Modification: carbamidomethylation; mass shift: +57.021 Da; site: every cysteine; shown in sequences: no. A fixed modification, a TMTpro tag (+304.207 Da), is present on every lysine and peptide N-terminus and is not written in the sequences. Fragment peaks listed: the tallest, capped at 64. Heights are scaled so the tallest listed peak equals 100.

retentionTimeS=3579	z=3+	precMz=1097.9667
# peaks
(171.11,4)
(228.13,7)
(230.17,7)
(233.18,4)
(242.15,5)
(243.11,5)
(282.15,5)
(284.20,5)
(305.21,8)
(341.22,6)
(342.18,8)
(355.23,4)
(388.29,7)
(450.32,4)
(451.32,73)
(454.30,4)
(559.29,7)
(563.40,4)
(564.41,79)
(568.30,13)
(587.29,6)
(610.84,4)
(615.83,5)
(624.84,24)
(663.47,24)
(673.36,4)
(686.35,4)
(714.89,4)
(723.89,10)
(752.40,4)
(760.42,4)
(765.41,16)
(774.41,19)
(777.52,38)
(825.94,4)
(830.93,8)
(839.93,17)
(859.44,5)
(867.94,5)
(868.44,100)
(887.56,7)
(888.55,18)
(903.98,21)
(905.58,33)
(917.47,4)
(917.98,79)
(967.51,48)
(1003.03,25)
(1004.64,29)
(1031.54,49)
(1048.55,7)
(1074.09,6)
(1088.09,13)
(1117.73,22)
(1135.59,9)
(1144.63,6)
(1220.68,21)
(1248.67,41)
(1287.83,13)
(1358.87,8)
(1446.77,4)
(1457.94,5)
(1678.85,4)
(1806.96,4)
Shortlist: {"REGVCAASLPTTMGVVAGILVQNVLK": "very high"}
Modified residues: only the fixed ones
Elemental formula: C132[13C]14H253N35[15N]4O41S2
Calculated monoisotopic mass: 3290.8704 Da
Precursor mass error: +2.4 ppm
Intensity explained: 91%
Backbone bonds with an ion: 19 of 25
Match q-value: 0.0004
From protein: Ubiquitin-like modifier-activating enzyme 5 (UBA5, Q9GZZ9)
Organism: Homo sapiens
Measured neutral mass: 3290.878 Da
Ion assignments:
m/z 171.11: internal VA
m/z 228.13: internal VQ
m/z 242.15: internal AGI
m/z 243.11: internal QN
m/z 284.20: internal GIL
m/z 305.21: tag ion
m/z 341.22: internal LVQ
m/z 342.18: internal VQN
m/z 355.23: internal AGIL
m/z 451.32: y1
m/z 454.30: internal ILVQ
m/z 559.29: b8-H2O(2+)
m/z 564.41: y2
m/z 568.30: b8(2+)
m/z 587.29: internal PTTMGV
m/z 615.83: b9-H2O(2+)
m/z 624.84: b9(2+)
m/z 663.47: y3
m/z 673.36: b10(2+)
m/z 714.89: b11-H2O(2+)
m/z 723.89: b11(2+)
m/z 765.41: b12-H2O(2+)
m/z 774.41: b12(2+)
m/z 777.52: y4
m/z 830.93: b13-H2O(2+)
m/z 839.93: b13(2+)
m/z 859.44: b14-H2O(2+)
m/z 868.44: b14(2+)
m/z 888.55: y5-NH3
m/z 905.58: y5
m/z 917.98: b15(2+)
m/z 967.51: b16(2+)
m/z 1003.03: b17(2+)
m/z 1004.64: y6
m/z 1031.54: b18(2+)
m/z 1048.55: b7
m/z 1088.09: b19(2+)
m/z 1117.73: y7
m/z 1135.59: b8
m/z 1144.63: b20(2+)
m/z 1220.68: a9
m/z 1248.67: b9
m/z 1287.83: y9
m/z 1358.87: y10
m/z 1446.77: b11
m/z 1457.94: y11
m/z 1678.85: b13

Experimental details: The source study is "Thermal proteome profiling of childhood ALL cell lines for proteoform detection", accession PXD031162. Source species: Homo sapiens. Sample details: material: cells; health: childhood B cell precursor acute lymphoblastic leukemia; extract: soluble protein after heat treatment; fraction: 56. Proteolysis: trypsin. The peptide ions were fragmented by HCD; the mass spectrometer was Q Exactive HF.